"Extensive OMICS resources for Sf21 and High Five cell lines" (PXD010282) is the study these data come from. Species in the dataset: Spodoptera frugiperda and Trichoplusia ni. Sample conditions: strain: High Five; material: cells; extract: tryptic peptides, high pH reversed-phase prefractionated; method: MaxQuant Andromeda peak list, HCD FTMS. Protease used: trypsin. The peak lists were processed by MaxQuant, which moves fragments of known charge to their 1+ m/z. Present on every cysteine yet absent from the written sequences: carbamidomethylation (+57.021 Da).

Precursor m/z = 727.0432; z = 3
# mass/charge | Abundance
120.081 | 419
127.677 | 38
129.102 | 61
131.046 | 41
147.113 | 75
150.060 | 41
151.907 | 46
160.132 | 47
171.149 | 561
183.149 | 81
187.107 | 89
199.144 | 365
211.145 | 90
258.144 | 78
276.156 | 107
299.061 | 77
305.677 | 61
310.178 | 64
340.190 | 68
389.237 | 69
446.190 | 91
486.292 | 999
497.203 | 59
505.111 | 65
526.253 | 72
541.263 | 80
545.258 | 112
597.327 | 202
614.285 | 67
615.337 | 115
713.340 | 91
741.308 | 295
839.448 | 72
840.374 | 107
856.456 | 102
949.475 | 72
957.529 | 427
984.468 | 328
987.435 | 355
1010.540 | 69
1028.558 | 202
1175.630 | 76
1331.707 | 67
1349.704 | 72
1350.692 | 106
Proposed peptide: VVSDSGVSVSSFATQIEPLEK (0.99)
Protein match: Carboxylic ester hydrolase (LOC113492797, A0A7E5VDC0)
Explained peaks: 120.081 -> F immonium | 129.102 -> y1-H2O | 147.113 -> y1 | 171.149 -> a2 | 183.149 -> internal PL-CO | 187.107 -> internal VS | 199.144 -> b2 | 211.145 -> internal PL | 258.144 -> y2-H2O | 276.156 -> y2 | 389.237 -> y3 | 486.292 -> y4 | 545.258 -> b6 | 597.327 -> y5-H2O | 615.337 -> y5 | 713.340 -> b8-H2O | 839.448 -> y7-NH3 | 957.529 -> y8 | 1010.540 -> y9-H2O | 1028.558 -> y9 | 1175.630 -> y10 | 1331.707 -> y12-H2O | 1349.704 -> y12